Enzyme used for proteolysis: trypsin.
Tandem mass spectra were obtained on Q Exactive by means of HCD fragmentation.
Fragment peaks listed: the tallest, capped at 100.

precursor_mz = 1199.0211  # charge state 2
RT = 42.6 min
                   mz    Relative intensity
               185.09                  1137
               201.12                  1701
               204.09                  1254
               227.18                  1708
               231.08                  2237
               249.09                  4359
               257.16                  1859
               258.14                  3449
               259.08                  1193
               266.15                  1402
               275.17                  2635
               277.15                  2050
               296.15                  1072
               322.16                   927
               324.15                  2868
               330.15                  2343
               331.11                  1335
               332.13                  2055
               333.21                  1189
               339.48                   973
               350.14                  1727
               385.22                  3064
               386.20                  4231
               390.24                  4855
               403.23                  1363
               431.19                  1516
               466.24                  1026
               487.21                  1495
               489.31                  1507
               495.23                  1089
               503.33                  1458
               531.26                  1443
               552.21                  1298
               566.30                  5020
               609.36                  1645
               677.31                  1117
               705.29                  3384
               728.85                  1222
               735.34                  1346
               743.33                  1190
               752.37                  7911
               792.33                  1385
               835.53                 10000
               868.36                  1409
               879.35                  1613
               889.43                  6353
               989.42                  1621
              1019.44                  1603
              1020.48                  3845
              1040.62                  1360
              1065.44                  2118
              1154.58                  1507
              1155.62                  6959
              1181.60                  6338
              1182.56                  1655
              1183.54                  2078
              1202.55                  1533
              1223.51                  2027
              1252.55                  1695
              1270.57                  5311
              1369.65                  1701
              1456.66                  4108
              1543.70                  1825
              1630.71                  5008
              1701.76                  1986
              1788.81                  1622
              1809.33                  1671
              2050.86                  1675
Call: VTM(ox)TC(cam)SASSSVSYMHWYQQK (99%)
Modified residues: oxidation on M3 and carbamidomethylation on C5 | Formula: C102H153N27O34S3 | Monoisotopic mass: 2396.0235 Da | Precursor error: +1.7 ppm | Intensity explained: 53% | Cleavages seen: 15 of 19 | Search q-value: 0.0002 | Neutral mass: 2396.028 Da
Assigned peaks:
m/z 201.12: b2+
m/z 231.08: int(TM(ox)-H2O)
m/z 249.09: int(TM(ox))
m/z 257.16: y2-H2O+
m/z 258.14: y2-NH3+
m/z 275.17: y2+
m/z 296.15: int(HW-CO)
m/z 324.15: int(HW)
m/z 330.15: b3-H2O+
m/z 332.13: int(TM(ox)T-H2O)
m/z 350.14: int(TM(ox)T)
m/z 385.22: y3-H2O+
m/z 386.20: y3-NH3+
m/z 403.23: y3+
m/z 431.19: b4-H2O+
m/z 487.21: int(HWY)
m/z 566.30: y4+
m/z 735.34: y5-NH3+
m/z 752.37: y5+
m/z 889.43: y6+
m/z 1020.48: y7+
m/z 1183.54: y8+
m/z 1252.55: y9-H2O+
m/z 1270.57: y9+
m/z 1369.65: y10+
m/z 1456.66: y11+
m/z 1543.70: y12+
m/z 1630.71: y13+
m/z 1701.76: y14+
m/z 1788.81: y15+